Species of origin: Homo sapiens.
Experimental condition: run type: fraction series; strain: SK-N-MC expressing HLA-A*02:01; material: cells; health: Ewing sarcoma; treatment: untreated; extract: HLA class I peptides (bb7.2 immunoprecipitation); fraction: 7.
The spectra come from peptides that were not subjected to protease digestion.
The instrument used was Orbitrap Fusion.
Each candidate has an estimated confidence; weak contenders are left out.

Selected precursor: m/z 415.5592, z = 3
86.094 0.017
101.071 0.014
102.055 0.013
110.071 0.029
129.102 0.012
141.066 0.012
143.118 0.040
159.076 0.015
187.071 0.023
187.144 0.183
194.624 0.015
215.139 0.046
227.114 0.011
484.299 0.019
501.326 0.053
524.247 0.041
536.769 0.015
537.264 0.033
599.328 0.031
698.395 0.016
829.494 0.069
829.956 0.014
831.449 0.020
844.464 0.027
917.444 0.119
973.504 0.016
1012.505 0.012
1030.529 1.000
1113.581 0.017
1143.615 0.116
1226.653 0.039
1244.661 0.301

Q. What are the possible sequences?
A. TLGEEVDGRRL
Match confidence: 0.99
Could also be: none

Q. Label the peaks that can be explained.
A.
m/z 501.326: y4
m/z 844.464: y7
m/z 973.504: y8
m/z 1030.529: y9
m/z 1143.615: y10
m/z 215.139: b2
m/z 484.299: y4-NH3
m/z 599.328: y5-NH3
m/z 698.395: y6-NH3
m/z 187.144: a2
m/z 1244.661: p
m/z 159.076: int GE-CO
m/z 187.071: int GE
m/z 102.055: immonium E

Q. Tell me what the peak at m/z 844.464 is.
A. The peak at m/z 844.464 is the ion y7, which here means the last 7 residues (EVDGRRL), charge 1+.

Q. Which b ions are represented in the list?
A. b2.